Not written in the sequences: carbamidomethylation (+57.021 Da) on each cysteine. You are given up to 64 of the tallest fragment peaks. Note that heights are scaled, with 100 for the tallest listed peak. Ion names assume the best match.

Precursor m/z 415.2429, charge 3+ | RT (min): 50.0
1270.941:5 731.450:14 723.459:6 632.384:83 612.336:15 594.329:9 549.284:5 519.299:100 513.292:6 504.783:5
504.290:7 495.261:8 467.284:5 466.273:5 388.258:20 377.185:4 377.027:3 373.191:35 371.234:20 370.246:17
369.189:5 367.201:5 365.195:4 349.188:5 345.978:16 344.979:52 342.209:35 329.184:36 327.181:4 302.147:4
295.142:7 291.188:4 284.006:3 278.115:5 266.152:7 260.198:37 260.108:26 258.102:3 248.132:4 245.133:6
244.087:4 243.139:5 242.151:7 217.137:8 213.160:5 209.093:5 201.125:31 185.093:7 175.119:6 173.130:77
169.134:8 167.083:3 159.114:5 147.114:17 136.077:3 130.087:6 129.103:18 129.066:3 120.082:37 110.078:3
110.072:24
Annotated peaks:
147.114	y1 +K
260.198	y2 +L
388.258	y3 +Q
519.299	y4 +M
632.384	y5 +L
731.450	y6 +V
201.125	b2 +SL
329.184	b3 +Q
612.336	b6 +PSV
129.103	y1-H2O
130.087	y1-NH3
370.246	y3-H2O
371.234	y3-NH3
513.292	y9-H2O++
495.261	b5-H2O
594.329	b6-H2O
173.130	a2
167.083	PS-H2O internal
185.093	PS internal
213.160	VL internal
217.137	LM-CO internal
242.151	LQ internal
245.133	LM internal
260.108	MQ internal
373.191	LMQ internal
Match: SLQPSVLMQLK (0.99)
Formula: C55H98N14O16S
Mass error: +5.0 ppm
Matched intensity: 66%
Bond coverage: 8 of 10
Taxon: Homo sapiens
Neutral mass: 1242.707 Da
Residues the ladder does not order: S1-L2, P4-S5

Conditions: The sample comes from Homo sapiens. Protein cleavage by trypsin. The fragments were produced by HCD.